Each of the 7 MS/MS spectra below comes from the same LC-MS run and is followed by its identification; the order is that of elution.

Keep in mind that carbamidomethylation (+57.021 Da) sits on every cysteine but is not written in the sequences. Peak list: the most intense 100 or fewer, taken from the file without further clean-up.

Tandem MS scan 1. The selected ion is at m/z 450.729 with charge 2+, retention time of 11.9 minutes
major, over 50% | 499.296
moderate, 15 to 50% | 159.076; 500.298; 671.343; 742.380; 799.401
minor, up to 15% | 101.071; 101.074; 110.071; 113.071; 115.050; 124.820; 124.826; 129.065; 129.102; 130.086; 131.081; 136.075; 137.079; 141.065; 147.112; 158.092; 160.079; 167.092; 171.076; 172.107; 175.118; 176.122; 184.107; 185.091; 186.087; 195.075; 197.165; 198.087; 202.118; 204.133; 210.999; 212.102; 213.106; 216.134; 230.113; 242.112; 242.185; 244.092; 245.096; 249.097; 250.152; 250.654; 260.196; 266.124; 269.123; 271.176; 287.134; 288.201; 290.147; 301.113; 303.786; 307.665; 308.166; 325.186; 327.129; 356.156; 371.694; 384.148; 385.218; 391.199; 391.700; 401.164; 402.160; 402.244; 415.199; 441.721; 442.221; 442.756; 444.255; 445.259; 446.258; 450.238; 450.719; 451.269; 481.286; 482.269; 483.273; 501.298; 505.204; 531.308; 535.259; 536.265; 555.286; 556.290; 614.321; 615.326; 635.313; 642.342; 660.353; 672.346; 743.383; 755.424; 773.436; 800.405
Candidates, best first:
#1 TGAGDPNIR (very strong, 99%)
Mods: none
Protein: Neurotrypsin-like (LOC116287824, A0A6P8H497)
Fragment assignments: 101.071 = int GA-CO; 129.065 = int GA; 131.081 = a2; 141.065 = b2-H2O; 158.092 = y1-NH3; 159.076 = b2; 160.079 = b2 iso1; 175.118 = y1; 176.122 = y1 iso1; 186.087 = int GAG; 202.118 = a3; 212.102 = b3-H2O; 213.106 = b3-H2O iso1; 230.113 = b3; 244.092 = int AGD; 245.096 = int AGD iso1; 250.152 = y4++; 250.654 = y4++ iso1; 269.123 = b4-H2O; 271.176 = y2-NH3; 287.134 = b4; 288.201 = y2; 301.113 = int GAGD; 307.665 = y5++; 308.166 = y5++ iso1; 325.186 = int PNI; 327.129 = int DPN; 371.694 = y7++; 384.148 = b5-H2O; 385.218 = y3-NH3; 391.199 = y8-H2O++; 391.700 = y8-H2O++ iso1; 402.160 = b5; 402.244 = y3; 441.721 = p-H2O++; 442.221 = p-H2O++ iso1; 481.286 = y4-H2O; 482.269 = y4-NH3; 483.273 = y4-NH3 iso1; 499.296 = y4; 500.298 = y4 iso1; 501.298 = y4 iso2; 614.321 = y5; 615.326 = y5 iso1; 671.343 = y6; 672.346 = y6 iso1; 742.380 = y7; 743.383 = y7 iso1; 799.401 = y8; 800.405 = y8 iso1

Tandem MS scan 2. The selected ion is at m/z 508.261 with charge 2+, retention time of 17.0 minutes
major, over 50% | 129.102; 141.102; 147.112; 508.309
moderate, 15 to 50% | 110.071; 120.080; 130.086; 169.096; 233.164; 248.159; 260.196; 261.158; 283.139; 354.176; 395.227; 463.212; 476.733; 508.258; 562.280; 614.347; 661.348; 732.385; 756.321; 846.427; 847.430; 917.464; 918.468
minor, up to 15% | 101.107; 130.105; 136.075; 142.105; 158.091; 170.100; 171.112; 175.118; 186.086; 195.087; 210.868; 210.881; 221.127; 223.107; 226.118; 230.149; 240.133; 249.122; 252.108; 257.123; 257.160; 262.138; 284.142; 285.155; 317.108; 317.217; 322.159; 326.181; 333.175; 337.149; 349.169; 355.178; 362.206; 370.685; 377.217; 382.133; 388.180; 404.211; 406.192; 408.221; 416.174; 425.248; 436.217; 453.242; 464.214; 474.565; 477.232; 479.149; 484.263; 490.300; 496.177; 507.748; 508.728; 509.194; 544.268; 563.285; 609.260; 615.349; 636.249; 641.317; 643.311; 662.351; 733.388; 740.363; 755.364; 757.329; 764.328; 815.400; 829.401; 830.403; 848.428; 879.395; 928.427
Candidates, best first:
#1 FLNHEDIK (strong, 95%)
Mods: none
Protein: Uncharacterized protein ZK1073.1-like (LOC116302426, A0A6P8IKT5)
Fragment assignments: 101.107 = imm K; 110.071 = imm H; 120.080 = imm F; 129.102 = y1-H2O; 130.086 = y1-NH3; 130.105 = y1-H2O iso1; 147.112 = y1; 233.164 = a2; 260.196 = y2; 261.158 = b2; 382.133 = int HED; 496.177 = int NHED; 508.258 = p++; 641.317 = y5; 755.364 = y6; 756.321 = b6; 757.329 = b6 iso1

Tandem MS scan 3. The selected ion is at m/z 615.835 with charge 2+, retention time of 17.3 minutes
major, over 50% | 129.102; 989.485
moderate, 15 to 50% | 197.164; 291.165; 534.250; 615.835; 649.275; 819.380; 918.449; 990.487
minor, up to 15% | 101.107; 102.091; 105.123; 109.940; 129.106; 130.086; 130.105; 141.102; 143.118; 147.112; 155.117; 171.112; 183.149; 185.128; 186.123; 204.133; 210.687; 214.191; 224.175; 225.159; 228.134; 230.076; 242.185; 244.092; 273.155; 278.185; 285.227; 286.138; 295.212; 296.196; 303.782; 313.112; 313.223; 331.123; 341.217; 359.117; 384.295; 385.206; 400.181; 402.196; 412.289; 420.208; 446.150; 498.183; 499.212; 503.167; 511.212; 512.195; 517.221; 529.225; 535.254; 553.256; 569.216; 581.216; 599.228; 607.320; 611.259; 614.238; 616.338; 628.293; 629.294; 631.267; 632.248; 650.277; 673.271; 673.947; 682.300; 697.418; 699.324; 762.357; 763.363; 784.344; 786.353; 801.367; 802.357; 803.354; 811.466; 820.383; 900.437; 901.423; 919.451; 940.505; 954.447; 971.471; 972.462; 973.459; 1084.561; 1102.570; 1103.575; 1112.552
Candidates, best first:
#1 KIAVGIDNESGK (very strong, 99%)
Mods: none
Protein: DELTA-actitoxin-Afr1a (B9W5G6)
Fragment assignments: 101.107 = a1; 129.102 = y1-H2O; 130.086 = y1-NH3; 130.105 = y1-H2O iso1; 143.118 = int AV-CO; 147.112 = y1; 171.112 = int AV; 185.128 = int IA; 186.123 = y2-H2O; 204.133 = y2; 214.191 = a2; 224.175 = b2-H2O; 225.159 = b2-NH3; 228.134 = int AVG; 230.076 = int DN; 242.185 = b2; 244.092 = int NE; 273.155 = y3-H2O; 285.227 = a3; 286.138 = int GID; 291.165 = y3; 295.212 = b3-H2O; 296.196 = b3-NH3; 313.112 = int NES-H2O; 313.223 = b3; 331.123 = int NES; 341.217 = int IAVG; 359.117 = int DNE; 384.295 = a4; 385.206 = int VGID; 400.181 = int GIDN; 402.196 = y4-H2O; 412.289 = b4; 420.208 = y4; 446.150 = int DNES; 517.221 = y5-NH3; 534.250 = y5; 535.254 = y5 iso1; 607.320 = p-NH3++; 615.835 = p++; 616.338 = p++ iso1; 631.267 = y6-H2O; 632.248 = y6-NH3; 649.275 = y6; 650.277 = y6 iso1; 697.418 = b7; 762.357 = y7; 763.363 = y7 iso1; 801.367 = y8-H2O; 802.357 = y8-NH3; 803.354 = y8-NH3 iso1; 811.466 = b8; 819.380 = y8; 820.383 = y8 iso1; 900.437 = y9-H2O; 901.423 = y9-NH3; 918.449 = y9; 919.451 = y9 iso1; 940.505 = b9; 971.471 = y10-H2O; 972.462 = y10-NH3; 973.459 = y10-NH3 iso1; 989.485 = y10; 990.487 = y10 iso1; 1084.561 = b11; 1102.570 = y11; 1103.575 = y11 iso1

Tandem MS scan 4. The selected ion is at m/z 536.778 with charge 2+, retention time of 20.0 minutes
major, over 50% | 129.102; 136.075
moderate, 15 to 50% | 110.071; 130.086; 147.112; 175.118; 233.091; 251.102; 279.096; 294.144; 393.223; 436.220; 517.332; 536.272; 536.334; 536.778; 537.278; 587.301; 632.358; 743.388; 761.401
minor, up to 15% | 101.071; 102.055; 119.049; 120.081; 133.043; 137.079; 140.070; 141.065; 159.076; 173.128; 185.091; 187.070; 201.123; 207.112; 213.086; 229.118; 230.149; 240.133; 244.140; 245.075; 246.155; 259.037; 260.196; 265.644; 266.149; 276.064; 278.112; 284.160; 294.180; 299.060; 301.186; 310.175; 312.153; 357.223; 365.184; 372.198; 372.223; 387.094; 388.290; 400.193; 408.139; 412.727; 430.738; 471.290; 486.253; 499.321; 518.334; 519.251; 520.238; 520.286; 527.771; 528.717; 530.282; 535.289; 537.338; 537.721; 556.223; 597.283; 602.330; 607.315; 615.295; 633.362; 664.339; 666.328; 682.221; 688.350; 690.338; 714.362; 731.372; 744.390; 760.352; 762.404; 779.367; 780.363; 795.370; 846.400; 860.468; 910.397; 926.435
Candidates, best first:
#1 (pyro)-QTVEDEKLK (very strong, 99%)
Mods: cyclisation to pyroglutamate on the N-terminus
Protein: Heat shock cognate 71 kDa protein (LOC116288647, A0A6P8HFH9)
Fragment assignments: 101.071 = imm Q; 102.055 = imm E; 129.102 = y1-H2O; 130.086 = y1-NH3; 147.112 = y1; 185.091 = a2; 213.086 = b2; 260.196 = y2; 284.160 = a3; 294.144 = b3-H2O; 312.153 = b3; 372.198 = y6-H2O++; 388.290 = y3; 430.738 = y7++; 486.253 = int DEKL; 499.321 = y4-H2O; 517.332 = y4; 518.334 = y4 iso1; 527.771 = p-H2O++; 536.778 = p++; 537.278 = p++ iso1; 556.223 = b5; 632.358 = y5; 633.362 = y5 iso1; 743.388 = y6-H2O; 744.390 = y6-H2O iso1; 761.401 = y6; 762.404 = y6 iso1; 860.468 = y7; 926.435 = b8

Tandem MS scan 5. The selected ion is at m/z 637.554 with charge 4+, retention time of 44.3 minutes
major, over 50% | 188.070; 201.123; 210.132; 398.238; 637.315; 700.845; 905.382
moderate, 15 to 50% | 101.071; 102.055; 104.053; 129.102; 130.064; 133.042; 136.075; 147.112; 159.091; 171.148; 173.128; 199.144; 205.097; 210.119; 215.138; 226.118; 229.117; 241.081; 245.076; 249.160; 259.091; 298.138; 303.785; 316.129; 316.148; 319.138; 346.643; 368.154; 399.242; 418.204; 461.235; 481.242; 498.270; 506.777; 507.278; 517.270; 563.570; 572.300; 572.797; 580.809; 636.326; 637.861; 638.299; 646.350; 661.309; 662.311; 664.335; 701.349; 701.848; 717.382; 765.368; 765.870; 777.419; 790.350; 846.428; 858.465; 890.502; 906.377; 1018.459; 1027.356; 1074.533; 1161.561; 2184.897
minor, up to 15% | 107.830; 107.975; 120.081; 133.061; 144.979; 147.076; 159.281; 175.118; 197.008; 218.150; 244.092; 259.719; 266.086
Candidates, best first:
#1 RKLDGQVNTMQEELDEAENEAK (strong, 90%)
Mods: none
Protein: Myosin heavy chain, striated muscle-like isoform X1 (LOC116299520, A0A6P8IE54)
Fragment assignments: 101.071 = imm Q; 102.055 = imm E; 104.053 = imm M; 129.102 = y1-H2O; 147.112 = y1; 201.123 = y2-NH3; 218.150 = y2; 461.235 = y4; 498.270 = b9-NH3++; 506.777 = b9++; 507.278 = b9++ iso1; 572.300 = b10++; 572.797 = b10++ iso1; 661.309 = y6; 662.311 = y6 iso1; 700.845 = b12++; 701.349 = b12++ iso1; 701.848 = b12++ iso2; 765.368 = b13++; 765.870 = b13++ iso1; 790.350 = y7; 905.382 = y8; 906.377 = y8 iso1; 1018.459 = y9

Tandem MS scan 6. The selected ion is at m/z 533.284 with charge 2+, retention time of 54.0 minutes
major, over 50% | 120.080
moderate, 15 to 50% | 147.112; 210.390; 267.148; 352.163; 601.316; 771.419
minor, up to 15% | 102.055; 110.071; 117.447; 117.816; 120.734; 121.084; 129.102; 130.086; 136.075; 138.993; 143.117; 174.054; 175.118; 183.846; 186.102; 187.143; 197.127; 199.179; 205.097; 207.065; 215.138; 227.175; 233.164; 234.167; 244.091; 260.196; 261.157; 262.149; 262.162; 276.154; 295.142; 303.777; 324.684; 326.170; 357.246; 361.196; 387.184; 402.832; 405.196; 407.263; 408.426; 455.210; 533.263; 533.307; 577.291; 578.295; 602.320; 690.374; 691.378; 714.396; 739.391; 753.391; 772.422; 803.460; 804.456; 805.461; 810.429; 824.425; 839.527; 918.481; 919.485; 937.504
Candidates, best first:
#1 FFGLPVEEK (very strong, 99%)
Mods: none
Protein: LOW QUALITY PROTEIN: 2-oxoglutarate-dependent dioxygenase htyE-like (LOC116293852, A0A6P8HQ31)
Fragment assignments: 102.055 = imm E; 120.080 = imm F; 121.084 = imm F iso1; 129.102 = y1-H2O; 130.086 = y1-NH3; 147.112 = y1; 197.127 = int PV; 205.097 = int FG; 267.148 = a2; 276.154 = y2; 295.142 = b2; 326.170 = int PVE; 352.163 = b3; 387.184 = y3-H2O; 405.196 = y3; 455.210 = int PVEE; 601.316 = y5; 602.320 = y5 iso1; 714.396 = y6; 771.419 = y7; 772.422 = y7 iso1; 918.481 = y8; 919.485 = y8 iso1

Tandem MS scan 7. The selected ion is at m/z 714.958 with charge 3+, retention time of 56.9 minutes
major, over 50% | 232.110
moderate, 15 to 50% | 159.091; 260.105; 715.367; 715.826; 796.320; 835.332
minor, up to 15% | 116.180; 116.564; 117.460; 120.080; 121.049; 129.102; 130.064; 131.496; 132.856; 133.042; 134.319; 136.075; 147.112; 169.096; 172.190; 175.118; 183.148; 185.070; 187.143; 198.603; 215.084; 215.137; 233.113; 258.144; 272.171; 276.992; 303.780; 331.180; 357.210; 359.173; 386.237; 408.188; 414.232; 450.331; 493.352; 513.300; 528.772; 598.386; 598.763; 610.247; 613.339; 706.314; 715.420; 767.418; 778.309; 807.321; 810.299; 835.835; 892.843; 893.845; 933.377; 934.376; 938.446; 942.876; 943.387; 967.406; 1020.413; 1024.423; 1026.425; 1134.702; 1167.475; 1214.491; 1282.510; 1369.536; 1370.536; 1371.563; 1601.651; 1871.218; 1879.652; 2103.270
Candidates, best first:
#1 CVVDGGWSDFSHWSDCTK (very strong, 99%)
Mods: only the fixed ones
Protein: A disintegrin and metalloproteinase with thrombospondin motifs adt-2-like (LOC116287402, A0A6P8H0I0)
Fragment assignments: 120.080 = imm F; 129.102 = y1-H2O; 133.042 = a1; 147.112 = y1; 159.091 = imm W; 232.110 = a2; 233.113 = a2 iso1; 260.105 = b2; 331.180 = a3; 359.173 = b3; 408.188 = y3; 610.247 = y5; 778.309 = y12++; 796.320 = y6; 835.332 = y14++; 835.835 = y14++ iso1; 892.843 = y15++; 933.377 = y7; 934.376 = y7 iso1; 1020.413 = y8; 1167.475 = y9; 1282.510 = y10; 1369.536 = y11; 1370.536 = y11 iso1

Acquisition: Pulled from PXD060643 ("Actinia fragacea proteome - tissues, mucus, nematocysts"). Sample origin: Actinia fragacea. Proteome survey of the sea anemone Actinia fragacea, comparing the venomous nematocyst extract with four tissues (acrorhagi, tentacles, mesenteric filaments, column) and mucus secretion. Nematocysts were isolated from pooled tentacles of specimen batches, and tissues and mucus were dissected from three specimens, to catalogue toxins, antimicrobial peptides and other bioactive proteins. SDT lysis with sonication (tissues homogenised), FASP with trypsin digestion, C18 desalting; nano-LC-MS/MS on PepMap C18 column, Q Exactive HF, positive mode, data-dependent top-15 acquisition. Protein cleavage by trypsin. Fragmentation was carried out by HCD, with Q Exactive HF as the instrument.